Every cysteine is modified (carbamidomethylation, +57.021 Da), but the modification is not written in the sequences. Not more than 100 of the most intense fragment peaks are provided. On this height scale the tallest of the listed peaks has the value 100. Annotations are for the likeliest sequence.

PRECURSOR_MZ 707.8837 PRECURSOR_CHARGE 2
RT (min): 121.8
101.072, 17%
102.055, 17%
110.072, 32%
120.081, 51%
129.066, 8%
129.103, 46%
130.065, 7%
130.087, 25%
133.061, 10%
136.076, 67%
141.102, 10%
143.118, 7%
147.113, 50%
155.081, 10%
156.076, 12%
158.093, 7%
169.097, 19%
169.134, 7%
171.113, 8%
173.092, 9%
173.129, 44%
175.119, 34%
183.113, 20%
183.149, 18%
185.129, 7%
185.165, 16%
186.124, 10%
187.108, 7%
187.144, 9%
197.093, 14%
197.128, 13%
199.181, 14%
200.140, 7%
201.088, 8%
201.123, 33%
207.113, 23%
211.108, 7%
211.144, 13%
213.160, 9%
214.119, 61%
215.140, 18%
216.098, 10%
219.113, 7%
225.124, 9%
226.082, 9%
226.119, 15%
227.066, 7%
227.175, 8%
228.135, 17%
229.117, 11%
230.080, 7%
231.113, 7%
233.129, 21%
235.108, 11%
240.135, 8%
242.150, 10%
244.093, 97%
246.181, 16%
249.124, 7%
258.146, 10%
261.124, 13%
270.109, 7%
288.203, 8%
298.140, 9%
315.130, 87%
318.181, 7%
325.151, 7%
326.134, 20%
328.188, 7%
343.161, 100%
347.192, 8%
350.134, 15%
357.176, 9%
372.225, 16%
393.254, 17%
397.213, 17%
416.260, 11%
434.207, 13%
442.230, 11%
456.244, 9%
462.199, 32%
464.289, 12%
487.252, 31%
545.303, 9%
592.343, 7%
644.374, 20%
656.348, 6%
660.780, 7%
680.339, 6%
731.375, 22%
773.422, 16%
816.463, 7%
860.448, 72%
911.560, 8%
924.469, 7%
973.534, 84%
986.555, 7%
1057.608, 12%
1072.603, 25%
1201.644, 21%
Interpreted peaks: 175.119 y(1) +R, 288.203 y(2) +L, 416.260 y(3) +Q, 545.303 y(4) +E, 644.374 y(5) +V, 773.422 y(6) +E, 860.448 y(7) +S, 973.534 y(8) +L, 1072.603 y(9) +V, 1201.644 y(10) +E, 214.119 b(2) +VN, 343.161 b(3) +E, 442.230 b(4) +V, 158.093 y(1)-NH3, 197.093 b(2)-NH3, 325.151 b(3)-H2O, 326.134 b(3)-NH3, 186.124 a(2), 357.176 int VEQ, 456.244 int NEVL, 101.072 imm(Q), 102.055 imm(E)
Best candidate: VNEVLSEVEQLR
Certainty: near certain, 99%
Could also be: nothing close
Formula: C60H103N17O22; Mass error: +4.6 ppm; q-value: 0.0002; Organism: Caenorhabditis elegans; Measured neutral mass: 1413.753 Da; Order not fixed by the main ion series: V1-N2

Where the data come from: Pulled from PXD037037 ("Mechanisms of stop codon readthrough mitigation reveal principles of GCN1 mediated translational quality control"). Species listed for the study: Caenorhabditis elegans and Homo sapiens. Enzymatic digestion was performed using trypsin. The measurements used Q Exactive HF as the mass spectrometer and HCD for fragmentation.